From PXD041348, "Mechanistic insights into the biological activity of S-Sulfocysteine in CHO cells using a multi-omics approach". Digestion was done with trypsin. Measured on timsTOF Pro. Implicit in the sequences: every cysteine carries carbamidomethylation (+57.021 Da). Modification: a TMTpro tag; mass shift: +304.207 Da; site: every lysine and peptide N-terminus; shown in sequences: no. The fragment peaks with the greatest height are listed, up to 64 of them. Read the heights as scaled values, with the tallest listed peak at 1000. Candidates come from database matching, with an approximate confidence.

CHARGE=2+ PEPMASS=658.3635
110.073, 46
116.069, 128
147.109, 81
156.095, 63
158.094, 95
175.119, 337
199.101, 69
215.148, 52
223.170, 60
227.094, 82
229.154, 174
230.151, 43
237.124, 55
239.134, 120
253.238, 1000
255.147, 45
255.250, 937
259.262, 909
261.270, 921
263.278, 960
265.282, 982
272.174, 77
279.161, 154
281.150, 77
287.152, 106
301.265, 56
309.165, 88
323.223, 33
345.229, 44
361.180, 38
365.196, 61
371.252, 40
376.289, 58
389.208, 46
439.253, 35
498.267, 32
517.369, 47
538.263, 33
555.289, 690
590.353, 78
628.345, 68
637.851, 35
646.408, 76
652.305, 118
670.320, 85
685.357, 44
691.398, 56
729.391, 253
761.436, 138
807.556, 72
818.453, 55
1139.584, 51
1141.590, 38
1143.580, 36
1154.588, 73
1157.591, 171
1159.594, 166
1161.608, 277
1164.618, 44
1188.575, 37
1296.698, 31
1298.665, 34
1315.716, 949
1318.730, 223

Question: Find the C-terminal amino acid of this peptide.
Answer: Arginine, i.e. R.

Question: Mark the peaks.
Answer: 158.094 is y1-NH3, 175.119 is y1, 255.147 is y2-NH3, 272.174 is y2, 376.289 is a1, 498.267 is y4, 517.369 is b2, 538.263 is y5-NH3, 555.289 is y5, 646.408 is b3, 652.305 is y6-H2O, 670.320 is y6, 761.436 is b4, 818.453 is b5, 1141.590 is b8, 1315.716 is parent

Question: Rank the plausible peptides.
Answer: VIEDGPEPR, very strong

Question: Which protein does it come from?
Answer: RNA helicase aquarius (Aqr, A0A8C2MRH8), residues 607 to 615 (other genes whose proteins hold it: 1).

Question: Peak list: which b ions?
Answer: b2, b3, b4, b5 and b8.